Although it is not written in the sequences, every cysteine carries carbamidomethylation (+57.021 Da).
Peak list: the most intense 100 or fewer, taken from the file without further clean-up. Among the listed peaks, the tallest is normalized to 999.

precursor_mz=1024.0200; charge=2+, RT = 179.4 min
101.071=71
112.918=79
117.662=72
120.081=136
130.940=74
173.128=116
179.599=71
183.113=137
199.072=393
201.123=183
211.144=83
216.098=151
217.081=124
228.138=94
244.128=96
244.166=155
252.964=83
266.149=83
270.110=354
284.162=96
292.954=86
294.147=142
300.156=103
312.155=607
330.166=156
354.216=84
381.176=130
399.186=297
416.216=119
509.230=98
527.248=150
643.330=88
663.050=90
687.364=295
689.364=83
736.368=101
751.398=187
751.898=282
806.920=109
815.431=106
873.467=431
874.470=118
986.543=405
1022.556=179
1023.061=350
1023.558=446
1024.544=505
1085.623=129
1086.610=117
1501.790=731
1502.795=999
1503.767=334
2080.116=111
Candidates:
1) ESLSQPGDFVLSVLSDQPK with an M+1 precursor	good, 90%
PTMs: none; Chemical formula: C90H144N22O32; Calculated mass: 2045.0317 Da; Explained intensity: 65%; From protein: Tyrosine-protein phosphatase non-receptor type 6 (PTPN6, P29350); Position in protein: 137-155; Protein's organism: Homo sapiens
Fragment assignments: 101.071 imm Q, 120.081 imm F, 173.128 internal-SL-CO, 183.113 internal-SL-H2O, 199.072 b2-H2O, 201.123 internal-SL, 216.098 internal-SQ, 217.081 b2, 244.166 y2, 270.110 internal-PGD, 312.155 b3-H2O, 330.166 b3, 354.216 y3-H2O, 399.186 b4-H2O, 416.216 internal-SLSQ, 527.248 b5-H2O, 687.364 y6, 751.398 y14^2, 751.898 y14^2 13C, 806.920 y15-NH3^2, 815.431 y15^2, 873.467 y8, 874.470 y8 13C, 986.543 y9, 1085.623 y10, 1501.790 y14, 1502.795 y14 13C

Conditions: The biological source of the sample is Homo sapiens. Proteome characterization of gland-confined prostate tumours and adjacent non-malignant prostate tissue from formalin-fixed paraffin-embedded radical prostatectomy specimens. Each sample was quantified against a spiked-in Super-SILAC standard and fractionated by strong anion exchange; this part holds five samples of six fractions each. Conditions of this sample: material: prostate tissue, formalin-fixed paraffin-embedded; method: Super-SILAC spike-in standard, SAX fractionation, Q Exactive; extract: whole cell protein extract, FASP digest. Enzymatic digestion was performed using trypsin. For these spectra the fragmentation method was HCD.